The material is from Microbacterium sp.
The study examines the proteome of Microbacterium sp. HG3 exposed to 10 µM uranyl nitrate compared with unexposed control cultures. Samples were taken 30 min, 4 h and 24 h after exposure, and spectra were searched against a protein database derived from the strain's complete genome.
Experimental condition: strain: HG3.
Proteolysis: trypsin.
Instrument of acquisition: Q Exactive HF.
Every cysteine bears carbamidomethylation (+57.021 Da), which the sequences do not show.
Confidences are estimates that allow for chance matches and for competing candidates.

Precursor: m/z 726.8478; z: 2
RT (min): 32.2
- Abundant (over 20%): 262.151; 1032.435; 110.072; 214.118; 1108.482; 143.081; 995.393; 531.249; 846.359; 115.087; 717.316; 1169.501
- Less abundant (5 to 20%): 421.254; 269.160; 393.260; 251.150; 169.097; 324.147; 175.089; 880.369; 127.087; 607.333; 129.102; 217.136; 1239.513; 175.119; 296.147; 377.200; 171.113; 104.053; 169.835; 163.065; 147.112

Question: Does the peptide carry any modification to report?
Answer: None to report.

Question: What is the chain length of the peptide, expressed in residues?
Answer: 13 amino acid residues.

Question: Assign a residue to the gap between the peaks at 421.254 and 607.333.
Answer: Subtraction gives 186.079, which matches the residue mass of tryptophan (W) (186.079).

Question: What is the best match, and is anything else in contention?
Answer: VALHWEGEPGDSR (confidence 99%)

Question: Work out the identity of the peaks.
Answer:
175.119,y1+
262.151,y2+
531.249,y5+
717.316,y7+
846.359,y8+
1032.435,y9+
1169.501,y10+
171.113,b2+
421.254,b4+
607.333,b5+
393.260,a4+
251.150,internal LH
324.147,internal HW
110.072,immonium H

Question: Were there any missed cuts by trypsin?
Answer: Zero missed sites.